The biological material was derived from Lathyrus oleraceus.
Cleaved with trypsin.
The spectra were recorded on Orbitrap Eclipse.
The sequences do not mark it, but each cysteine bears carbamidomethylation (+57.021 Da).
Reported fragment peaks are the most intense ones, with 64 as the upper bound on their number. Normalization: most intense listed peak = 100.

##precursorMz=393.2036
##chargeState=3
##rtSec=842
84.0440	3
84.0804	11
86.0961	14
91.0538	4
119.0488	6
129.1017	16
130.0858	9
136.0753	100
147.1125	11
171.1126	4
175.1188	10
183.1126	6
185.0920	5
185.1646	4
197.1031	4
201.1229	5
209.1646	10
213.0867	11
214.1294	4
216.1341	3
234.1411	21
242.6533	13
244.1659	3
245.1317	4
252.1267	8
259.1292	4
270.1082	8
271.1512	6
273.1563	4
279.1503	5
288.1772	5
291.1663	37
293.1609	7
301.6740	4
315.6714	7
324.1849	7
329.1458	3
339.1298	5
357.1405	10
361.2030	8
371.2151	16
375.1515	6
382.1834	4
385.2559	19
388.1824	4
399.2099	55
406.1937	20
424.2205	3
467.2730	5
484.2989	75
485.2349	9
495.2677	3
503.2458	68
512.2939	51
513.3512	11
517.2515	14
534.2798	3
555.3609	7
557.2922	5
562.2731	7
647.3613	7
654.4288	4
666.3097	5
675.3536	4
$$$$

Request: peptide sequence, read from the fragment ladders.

The precursor has m/z 393.2036 and charge 3+, which gives a neutral mass of 1176.589 Da.

y series read C-terminus first; origin at water plus a proton (19.018):
y1 147.1125: +128.0947 = K
y3 291.1663: +144.0538 = a mass that would fit G + S
y4 406.1937: +115.0274 = D
y5 503.2458: +97.0521 = P
y6 666.3097: +163.0639 = Y
MH+ exceeds the last y ion by 511.29, corresponding to residues left unassigned

b ladder, read from the N-terminal end, beginning with a proton (1.007):
b2 214.1294: +213.1221 = a mass that would fit G + R, or N + V
b3 271.1512: +57.0218 = G
b4 399.2099: +128.0587 = Q
b5 512.2939: +113.0840 = L/I
b6 675.3536: +163.0597 = Y

Partial sequence: {213.1221}GQLYPD{144.0538}K. Leu and Ile weigh the same, so both are written L.

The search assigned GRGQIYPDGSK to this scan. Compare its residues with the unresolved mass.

213.1221: GR, 213.123 by calculation
144.0538: GS, 144.053 by calculation
Whole peptide: calculated 1176.589 Da, measured 1176.589.

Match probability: 0.99
Peak annotations:
136.0753	imm Y
484.2989	a5
503.2458	y5
399.2099	b4
512.2939	b5
291.1663	y3
406.1937	y4
129.1017	y1-H2O
371.2151	a4
86.0961	imm L/I
213.0867	internal-PD
147.1125	y1
84.0804	imm K-NH3
357.1405	internal-PDGS
130.0858	y1-NH3
485.2349	y5-H2O
252.1267	y5++
270.1082	internal-PDG
647.3613	a6
271.1512	b3
666.3097	y6
185.0920	internal-PD-CO
214.1294	b2
273.1563	y3-H2O
675.3536	b6
197.1031	b2-NH3
388.1824	y4-H2O
382.1834	b4-NH3
84.0440	imm Q-NH3
495.2677	b5-NH3
216.1341	y2-H2O